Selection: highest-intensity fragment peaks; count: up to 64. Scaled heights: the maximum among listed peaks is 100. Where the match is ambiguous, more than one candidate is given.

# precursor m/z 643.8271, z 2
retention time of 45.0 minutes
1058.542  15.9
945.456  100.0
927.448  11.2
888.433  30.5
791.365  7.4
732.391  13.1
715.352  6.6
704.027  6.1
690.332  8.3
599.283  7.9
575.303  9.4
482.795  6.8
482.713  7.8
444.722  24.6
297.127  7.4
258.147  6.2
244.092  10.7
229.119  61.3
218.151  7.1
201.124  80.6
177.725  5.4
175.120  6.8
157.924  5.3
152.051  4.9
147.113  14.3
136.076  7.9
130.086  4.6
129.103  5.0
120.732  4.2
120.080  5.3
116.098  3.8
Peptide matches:
  DLIGPTDVEEAK: very high, 99%
PTMs: none
Theoretical neutral mass: 1285.6402 Da
Intensity explained: 75%
Cleavages seen: 7 of 11
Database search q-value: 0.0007
Source protein: NME8 (MEDL_10408, A0A8S3QGN5)
Organism: Mytilus edulis
Order taken from the database: D1-L2, P5-T6, V8-E10
Ions assigned:
129.10 → y1-H2O+
130.09 → y1-NH3+
147.11 → y1+
201.12 → a2+
218.15 → y2+
229.12 → b2+
444.72 → y8++
575.30 → y5+
690.33 → y6+
888.43 → y8+
927.45 → y9-H2O+
945.46 → y9+
1058.54 → y10+

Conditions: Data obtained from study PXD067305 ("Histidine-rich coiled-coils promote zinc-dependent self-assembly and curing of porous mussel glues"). organism=Mytilus edulis. Protein digestion was performed with trypsin. The spectra were recorded on Orbitrap Fusion.